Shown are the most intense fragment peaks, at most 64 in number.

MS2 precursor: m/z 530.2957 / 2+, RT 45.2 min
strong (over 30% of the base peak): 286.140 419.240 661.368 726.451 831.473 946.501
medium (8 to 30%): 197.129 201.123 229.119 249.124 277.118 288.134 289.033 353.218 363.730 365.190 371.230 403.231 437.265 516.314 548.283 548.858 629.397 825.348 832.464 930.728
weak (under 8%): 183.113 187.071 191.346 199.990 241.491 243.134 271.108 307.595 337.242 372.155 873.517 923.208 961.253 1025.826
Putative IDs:
  LDGLLEPFR (confidence 0.99)
Mods: none
Formula: C49H78N12O14
Precursor error: +0.8 ppm
Explained intensity: 38%
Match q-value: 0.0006
Protein: DNA recombination protein RmuC (CT1149, Q8KDA5)
Measured neutral mass: 1058.577 Da
Peak annotations: a2 (201.123), b2 (229.119), b3 (286.140), y3 (419.240), y4 (548.283), y5 (661.368), y7 (831.473), y8 (946.501)

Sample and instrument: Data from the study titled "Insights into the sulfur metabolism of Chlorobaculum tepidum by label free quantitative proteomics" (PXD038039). The biological material was derived from Chlorobaculum tepidum TLS. Sample conditions: material: extracellular sulfur globules; time: 20 hours post incubation. Proteins were cut into peptides with trypsin. Fragmented by HCD.